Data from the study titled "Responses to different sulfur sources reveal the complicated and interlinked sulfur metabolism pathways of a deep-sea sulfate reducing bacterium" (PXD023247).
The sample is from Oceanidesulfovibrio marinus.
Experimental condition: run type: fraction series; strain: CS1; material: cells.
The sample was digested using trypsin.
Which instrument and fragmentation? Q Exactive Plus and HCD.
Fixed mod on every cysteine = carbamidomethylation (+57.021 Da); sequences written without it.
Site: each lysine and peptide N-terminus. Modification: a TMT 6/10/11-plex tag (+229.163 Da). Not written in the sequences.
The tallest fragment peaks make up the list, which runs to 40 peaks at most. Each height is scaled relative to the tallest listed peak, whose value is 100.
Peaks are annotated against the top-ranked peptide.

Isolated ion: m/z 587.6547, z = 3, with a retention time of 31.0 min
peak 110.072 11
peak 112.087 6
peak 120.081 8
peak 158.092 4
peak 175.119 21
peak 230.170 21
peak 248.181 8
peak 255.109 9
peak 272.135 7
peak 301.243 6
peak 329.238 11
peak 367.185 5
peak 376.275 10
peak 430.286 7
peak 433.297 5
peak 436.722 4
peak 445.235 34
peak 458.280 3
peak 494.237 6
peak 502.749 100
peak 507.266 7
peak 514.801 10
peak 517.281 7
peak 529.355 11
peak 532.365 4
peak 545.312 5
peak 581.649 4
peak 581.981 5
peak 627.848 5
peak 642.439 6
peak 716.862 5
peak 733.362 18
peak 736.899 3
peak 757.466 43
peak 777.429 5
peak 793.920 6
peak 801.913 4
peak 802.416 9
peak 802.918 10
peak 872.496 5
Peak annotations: 175.119: y1 +R; 507.266: y4 +FAN; 733.362: y6 +PE; 367.185: y6 2+; 445.235: y7 2+ +R; 502.749: y8 2+ +D; 716.862: y12 2+; 329.238: b1 +V; 430.286: b2 +T; 529.355: b3 +V; 642.439: b4 +L; 757.466: b5 +D; 872.496: b6 +D; 514.801: b7 2+ +R; 627.848: b9 2+ +PE; 736.899: b11 2+ +FA; 793.920: b12 2+ +N; 158.092: y1-NH3; 272.135: y2-NH3; 436.722: y7-NH3 2+; 494.237: y8-NH3 2+; 301.243: a1; 581.649: parent-H2O 3+; 581.981: parent-NH3 3+; 112.087: R-NH3 immonium; 120.081: F immonium; 230.170: tag ion
Top hit: VTVLDDRPEFANR 99%
Monoisotopic mass: 1759.9420 Da
Mass error: +0.2 ppm
Matched intensity: 80%
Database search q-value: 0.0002
From protein: XdhC family protein (DQK91_11385, A0A6P1ZHF5)
Location: 245-257
Precursor neutral mass: 1759.942 Da